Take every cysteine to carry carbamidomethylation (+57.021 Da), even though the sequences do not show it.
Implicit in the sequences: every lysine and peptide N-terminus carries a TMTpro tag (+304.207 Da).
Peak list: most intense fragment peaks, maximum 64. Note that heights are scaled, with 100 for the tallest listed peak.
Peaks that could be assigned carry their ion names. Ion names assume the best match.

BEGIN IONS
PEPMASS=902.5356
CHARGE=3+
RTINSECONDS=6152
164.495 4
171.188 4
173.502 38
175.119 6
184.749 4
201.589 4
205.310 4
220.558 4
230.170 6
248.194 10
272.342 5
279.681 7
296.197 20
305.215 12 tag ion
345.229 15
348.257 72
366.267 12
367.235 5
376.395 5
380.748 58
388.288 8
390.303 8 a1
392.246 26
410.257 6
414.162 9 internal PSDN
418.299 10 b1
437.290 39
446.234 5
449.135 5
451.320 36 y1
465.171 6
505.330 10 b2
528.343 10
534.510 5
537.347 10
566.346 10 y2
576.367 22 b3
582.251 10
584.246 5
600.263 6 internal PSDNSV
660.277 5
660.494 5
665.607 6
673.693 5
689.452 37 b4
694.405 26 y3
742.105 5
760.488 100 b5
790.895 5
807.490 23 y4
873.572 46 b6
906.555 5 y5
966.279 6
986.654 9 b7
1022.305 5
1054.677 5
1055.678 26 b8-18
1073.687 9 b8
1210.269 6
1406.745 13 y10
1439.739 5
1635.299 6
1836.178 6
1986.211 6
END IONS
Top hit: LSALALLSLLPSDNSVIQDK
How sure: secure
PTMs: only the fixed ones
Formula: C109[13C]14H211N25[15N]4O37
Error: -0.8 ppm
Bond coverage: 14 of 19
Observed mass: 2704.585 Da
Order taken from the database: P11-S15

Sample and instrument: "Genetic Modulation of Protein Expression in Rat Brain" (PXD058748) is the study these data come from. Sample from Rattus norvegicus. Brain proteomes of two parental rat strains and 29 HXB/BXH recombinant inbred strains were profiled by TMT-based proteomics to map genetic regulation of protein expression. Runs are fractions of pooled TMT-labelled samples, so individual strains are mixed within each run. Sample details: material: whole brain. The enzyme used for digestion was trypsin. The mass spectrometer used was Orbitrap Fusion, with HCD as the fragmentation method.